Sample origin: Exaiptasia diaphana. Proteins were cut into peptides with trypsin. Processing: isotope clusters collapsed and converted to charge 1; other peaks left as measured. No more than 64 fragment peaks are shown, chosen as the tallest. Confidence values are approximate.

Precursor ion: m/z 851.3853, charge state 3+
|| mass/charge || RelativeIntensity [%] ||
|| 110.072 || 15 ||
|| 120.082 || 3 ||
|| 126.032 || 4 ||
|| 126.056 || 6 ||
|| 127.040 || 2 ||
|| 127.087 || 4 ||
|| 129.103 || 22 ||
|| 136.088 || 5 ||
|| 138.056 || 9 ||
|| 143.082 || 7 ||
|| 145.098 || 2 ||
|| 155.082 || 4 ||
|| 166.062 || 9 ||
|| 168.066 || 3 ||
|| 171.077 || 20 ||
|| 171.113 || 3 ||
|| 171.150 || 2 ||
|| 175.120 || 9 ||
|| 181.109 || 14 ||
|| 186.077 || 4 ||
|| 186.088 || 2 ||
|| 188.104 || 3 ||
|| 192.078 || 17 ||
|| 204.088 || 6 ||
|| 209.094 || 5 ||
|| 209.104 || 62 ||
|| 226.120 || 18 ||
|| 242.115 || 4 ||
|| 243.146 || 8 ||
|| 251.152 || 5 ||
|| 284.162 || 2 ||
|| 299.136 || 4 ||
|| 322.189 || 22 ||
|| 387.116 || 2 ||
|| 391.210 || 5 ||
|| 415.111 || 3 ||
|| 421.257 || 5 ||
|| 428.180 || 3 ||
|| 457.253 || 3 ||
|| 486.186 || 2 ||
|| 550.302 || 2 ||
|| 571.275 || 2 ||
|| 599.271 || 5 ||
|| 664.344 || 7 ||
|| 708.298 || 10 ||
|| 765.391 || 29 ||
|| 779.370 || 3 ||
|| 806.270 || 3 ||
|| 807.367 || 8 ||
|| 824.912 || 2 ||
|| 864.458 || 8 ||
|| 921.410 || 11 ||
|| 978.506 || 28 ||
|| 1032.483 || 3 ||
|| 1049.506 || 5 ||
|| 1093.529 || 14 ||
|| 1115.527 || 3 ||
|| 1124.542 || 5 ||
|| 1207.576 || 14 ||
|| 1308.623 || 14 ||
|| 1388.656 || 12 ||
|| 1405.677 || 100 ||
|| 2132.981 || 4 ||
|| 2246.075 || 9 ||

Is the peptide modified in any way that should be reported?
Yes. To report: phosphorylation on S4.

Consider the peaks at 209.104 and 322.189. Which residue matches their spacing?
It works out to 113.085, which fits leucine or isoleucine (L/I) (residue mass 113.084).

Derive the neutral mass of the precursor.
First m/z − 1.00728, then × 3: 2551.134 Da.

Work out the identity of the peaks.
y1 (175.120); y3 (421.257); y4 (550.302); y5 (664.344); y6 (765.391); y7 (864.458); y8 (978.506); y9 (1093.529); y10 (1207.576); y11 (1308.623); y12 (1405.677); y18(2+) (1032.483); b2 (209.104); b3 (322.189); b7 (806.270); y12-NH3 (1388.656); y20-H3PO4 (2246.075); b4-H3PO4 (391.210); b7-H3PO4 (708.298); b8-H3PO4 (807.367); b9-H3PO4 (921.410); b10-H3PO4 (1049.506); b20-H3PO4 (2132.981); a2 (181.109); internal NK (243.146); internal HL (251.152); internal PTND (428.180); immonium H (110.072); immonium F (120.082)

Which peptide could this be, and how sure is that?
AHLS(ph)SDDVNKPTNDNVTNEVFR (confidence 90%) or AHLSS(ph)DDVNKPTNDNVTNEVFR (confidence 10%)

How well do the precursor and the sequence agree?
Expected m/z 851.3853; deviation 0.0 ppm.